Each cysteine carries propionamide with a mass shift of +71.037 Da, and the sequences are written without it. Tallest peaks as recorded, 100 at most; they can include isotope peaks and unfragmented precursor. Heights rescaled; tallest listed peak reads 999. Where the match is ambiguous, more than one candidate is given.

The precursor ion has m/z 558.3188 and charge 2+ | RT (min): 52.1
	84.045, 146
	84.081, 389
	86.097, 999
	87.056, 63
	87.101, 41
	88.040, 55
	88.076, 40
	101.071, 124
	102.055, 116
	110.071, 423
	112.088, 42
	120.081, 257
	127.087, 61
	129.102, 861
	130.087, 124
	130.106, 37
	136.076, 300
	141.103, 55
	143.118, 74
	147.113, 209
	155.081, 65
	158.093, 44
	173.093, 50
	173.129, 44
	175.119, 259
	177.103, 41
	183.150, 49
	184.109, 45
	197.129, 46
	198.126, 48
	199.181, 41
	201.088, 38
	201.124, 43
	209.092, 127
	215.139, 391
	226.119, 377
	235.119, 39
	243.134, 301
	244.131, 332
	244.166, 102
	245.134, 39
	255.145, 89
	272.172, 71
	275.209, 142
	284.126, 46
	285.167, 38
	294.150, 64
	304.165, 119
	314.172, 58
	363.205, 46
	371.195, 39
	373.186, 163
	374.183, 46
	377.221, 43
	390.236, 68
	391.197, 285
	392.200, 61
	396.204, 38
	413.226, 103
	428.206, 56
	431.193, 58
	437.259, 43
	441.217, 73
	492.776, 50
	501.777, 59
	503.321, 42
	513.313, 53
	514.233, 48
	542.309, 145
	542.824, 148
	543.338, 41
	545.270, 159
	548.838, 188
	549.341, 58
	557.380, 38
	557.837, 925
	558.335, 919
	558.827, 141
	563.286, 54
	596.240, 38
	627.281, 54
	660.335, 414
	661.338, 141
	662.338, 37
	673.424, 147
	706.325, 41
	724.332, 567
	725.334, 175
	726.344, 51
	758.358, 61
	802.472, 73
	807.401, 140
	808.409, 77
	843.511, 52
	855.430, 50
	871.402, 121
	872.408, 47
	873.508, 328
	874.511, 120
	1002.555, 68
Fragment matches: 147.113: y1 +K, 275.209: y2 +K, 390.236: y3 +D, 503.321: y4 +I, 673.424: y6 +GL, 802.472: y7 +E, 873.508: y8 +A, 437.259: y8++, 1002.555: y9 +E, 501.777: y9++, 243.134: b2 +LE, 314.172: b3 +A, 129.102: y1-H2O, 130.087: y1-NH3, 492.776: y9-H2O++, 215.139: a2, 371.195: AEGL internal, 84.045: Imm-E-H2O, 84.081: Imm-K-NH3, 86.097: Imm-L/I, 88.040: Imm-D, 102.055: Imm-E, 87.101: Imm-L/I M+1, 130.106: y1-H2O M+1, 874.511: y8 M+1
Sequence: LEAEGLIDKK
Estimated confidence: confident, 99%
Theoretical neutral mass: 1114.6234 Da | Bonds covered: 8 of 9 | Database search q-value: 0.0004 | Order taken from the database: G5-L6

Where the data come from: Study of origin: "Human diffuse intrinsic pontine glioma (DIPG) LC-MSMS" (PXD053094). The specimen is from Homo sapiens. Experimental condition: material: anti-Flag immunoprecipitate from whole-cell lysate; extract: Flag affinity pull-down, SDS-PAGE gel bands. Proteolytic enzyme: trypsin. Mass spectrometer: Q Exactive HF. Fragmentation method: HCD.